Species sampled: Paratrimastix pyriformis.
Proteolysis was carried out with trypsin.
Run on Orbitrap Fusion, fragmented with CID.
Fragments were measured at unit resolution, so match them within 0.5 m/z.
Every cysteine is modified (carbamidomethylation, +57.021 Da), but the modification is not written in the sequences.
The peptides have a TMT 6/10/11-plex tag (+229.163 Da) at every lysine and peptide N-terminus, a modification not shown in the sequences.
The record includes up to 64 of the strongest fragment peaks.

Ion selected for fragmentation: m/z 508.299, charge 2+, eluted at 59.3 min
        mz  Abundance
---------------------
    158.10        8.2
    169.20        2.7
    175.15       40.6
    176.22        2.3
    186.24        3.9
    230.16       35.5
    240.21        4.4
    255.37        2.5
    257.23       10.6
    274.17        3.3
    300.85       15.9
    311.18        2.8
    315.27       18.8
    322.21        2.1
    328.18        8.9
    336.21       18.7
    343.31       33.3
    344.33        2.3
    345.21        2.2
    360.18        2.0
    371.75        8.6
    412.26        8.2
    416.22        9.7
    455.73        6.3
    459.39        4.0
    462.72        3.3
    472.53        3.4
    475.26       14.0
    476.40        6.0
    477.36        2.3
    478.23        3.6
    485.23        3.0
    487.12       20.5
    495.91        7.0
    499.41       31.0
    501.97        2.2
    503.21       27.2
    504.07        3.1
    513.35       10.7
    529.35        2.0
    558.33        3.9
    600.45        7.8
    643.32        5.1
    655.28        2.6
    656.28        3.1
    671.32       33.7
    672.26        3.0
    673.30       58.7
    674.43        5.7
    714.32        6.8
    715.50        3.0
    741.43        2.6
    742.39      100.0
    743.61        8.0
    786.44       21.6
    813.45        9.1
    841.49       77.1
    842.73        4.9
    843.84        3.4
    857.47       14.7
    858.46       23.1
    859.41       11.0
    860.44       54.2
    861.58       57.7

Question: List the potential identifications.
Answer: LCPAAVR (high, 99%)

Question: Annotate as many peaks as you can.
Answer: 742.39 [b5], 841.49 [b6], 673.30 [y6], 175.15 [y1], 671.32 [b4], 343.31 [b1], 499.41 [p-H2O++], 503.21 [b2], 315.27 [a1], 475.26 [a2], 513.35 [y5], 257.23 [y5++ or y2-NH3], 416.22 [y4], 813.45 [a6], 328.18 [y3-NH3], 158.10 [y1-NH3], 600.45 [b3], 674.43 [y6 M+1], 643.32 [a4], 274.17 [y2], 656.28 [y6-NH3], 504.07 [b2 M+1], 485.23 [b2-H2O], 672.26 [b4 M+1], 655.28 [y6-H2O], 345.21 [y3]

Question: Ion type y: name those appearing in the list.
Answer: y1, y2, y3, y4, y5 and y6.